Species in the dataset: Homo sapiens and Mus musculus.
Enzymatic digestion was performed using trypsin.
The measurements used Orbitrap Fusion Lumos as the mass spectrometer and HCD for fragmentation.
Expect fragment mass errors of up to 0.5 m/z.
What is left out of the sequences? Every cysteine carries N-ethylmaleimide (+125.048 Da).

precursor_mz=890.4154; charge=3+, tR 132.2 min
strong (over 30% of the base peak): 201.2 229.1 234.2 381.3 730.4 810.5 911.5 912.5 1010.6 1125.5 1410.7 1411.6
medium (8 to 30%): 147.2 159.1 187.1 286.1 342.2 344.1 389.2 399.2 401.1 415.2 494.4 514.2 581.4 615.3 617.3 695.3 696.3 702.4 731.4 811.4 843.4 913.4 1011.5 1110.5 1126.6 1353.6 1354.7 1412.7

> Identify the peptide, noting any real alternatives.
DLLSDWLDSTLGCDVTDNSIFSK 0.99

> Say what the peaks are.
ion	m/z
y1	147.2
immonium W	159.1
a2	201.2
b2	229.1
y2	234.2
b3	342.2
y3	381.3
y4	494.4
y5	581.4
y6	695.3
y6 iso1	696.3
a6	702.4
b6	730.4
b6 iso1	731.4
y7	810.5
y7 iso1	811.4
b7	843.4
y8	911.5
y8 iso1	912.5
y9	1010.6
y9 iso1	1011.5
y10	1125.5
y10 iso1	1126.6
y11	1353.6
y11 iso1	1354.7
y12	1410.7
y12 iso1	1411.6

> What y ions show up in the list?
y1, y2, y3, y4, y5, y6, y7, y8, y9, y10, y11 and y12.

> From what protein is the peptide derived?
Cysteine--tRNA ligase, cytoplasmic (CARS1, P49589, Homo sapiens), residues 192 to 214.